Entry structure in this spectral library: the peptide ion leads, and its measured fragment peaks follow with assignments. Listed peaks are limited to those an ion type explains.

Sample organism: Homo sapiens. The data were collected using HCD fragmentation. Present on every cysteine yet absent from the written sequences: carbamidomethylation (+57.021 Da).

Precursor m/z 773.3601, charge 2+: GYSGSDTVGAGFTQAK
[101.071, 42.1][Imm-Q] [120.081, 13.0][Imm-F] [129.066, 8.8][internal GA] [129.102, 39.4][y1-H2O] [130.086, 20.2][y1-NH3]
[136.076, 87.2][Imm-Y] [145.061, 20.2][internal SG] [147.113, 33.4][y1] [157.097, 9.8][internal VG] [193.097, 91.9][a2]
[199.071, 5.2][internal DT-H2O] [200.103, 21.0][internal QA] [200.139, 11.5][y2-H2O] [201.123, 13.5][y2-NH3] [217.082, 8.4][internal DT]
[218.150, 19.2][y2] [221.092, 35.8][b2] [223.107, 7.8][internal YS-CO] [228.134, 11.8][internal VGA] [230.114, 9.1][internal TQ]
[251.102, 11.0][internal YS] [308.124, 7.9][b3] [328.199, 9.6][y3-H2O] [329.182, 10.9][y3-NH3] [346.209, 13.0][y3]
[347.120, 14.7][internal SGSD] [447.255, 29.7][y4] [594.322, 5.1][y5] [651.346, 36.4][y6] [722.376, 14.3][y7]
[779.404, 100.0][y8] [878.475, 24.8][y9] [979.520, 18.2][y10] [1094.538, 12.3][y11] [1325.619, 11.5][y14]
Estimated confidence: near certain

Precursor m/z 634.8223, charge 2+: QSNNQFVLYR
[101.071, 20.0][a1] [120.081, 4.4][Imm-F] [136.075, 5.5][Imm-Y] [175.119, 46.7][y1] [188.103, 12.1][a2]
[198.087, 21.8][b2-H2O] [199.071, 11.8][b2-NH3] [216.098, 14.2][b2] [229.093, 5.2][internal NN] [312.130, 7.4][b3-H2O]
[313.114, 8.3][b3-NH3] [321.155, 10.3][y2-NH3] [338.182, 45.0][y2] [426.173, 6.8][b4-H2O] [427.156, 20.4][b4-NH3]
[434.239, 5.0][y3-NH3] [444.183, 8.7][b4] [451.265, 82.0][y3] [550.334, 62.2][y4] [554.231, 5.8][b5-H2O]
[555.215, 23.9][b5-NH3] [625.816, 100.0][prec-H2O^2] [697.402, 76.5][y5] [701.297, 4.6][b6-H2O] [702.284, 13.3][b6-NH3]
[800.366, 5.9][b7-H2O] [808.434, 12.1][y6-NH3] [825.460, 28.4][y6] [913.451, 4.9][b8-H2O] [922.480, 6.2][y7-NH3]
[939.503, 26.3][y7] [1036.519, 4.8][y8-NH3] [1053.546, 41.4][y8] [1140.578, 20.2][y9]
Estimated confidence: near certain

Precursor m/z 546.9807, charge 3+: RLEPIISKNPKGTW
[102.055, 4.7][Imm-E] [159.092, 15.2][Imm-W] [201.122, 5.4][internal IS] [205.097, 28.1][y1] [216.134, 21.3][internal SK]
[226.155, 24.3][internal PK] [248.647, 5.7][b4^2] [306.145, 12.2][y2] [340.199, 5.5][internal KNP] [399.235, 55.1][b3]
[496.287, 35.0][b4] [517.805, 10.2][b9-NH3^2] [526.316, 15.5][b9^2] [541.311, 6.4][prec-NH3^3] [570.302, 8.0][y5-H2O]
[581.374, 26.3][a5] [588.314, 49.9][y5] [609.370, 100.0][b5] [667.401, 10.2][b12^2] [694.463, 16.9][a6]
[702.355, 25.3][y6] [717.925, 11.8][b13^2] [722.456, 37.6][b6] [809.487, 19.6][b7] [830.454, 10.8][y7]
[899.476, 6.6][y8-H2O] [900.472, 7.6][y8-H2O 13C] [917.482, 28.4][y8] [937.584, 10.8][b8] [1030.572, 14.3][y9]
[1051.617, 9.3][b9]
Estimated confidence: near certain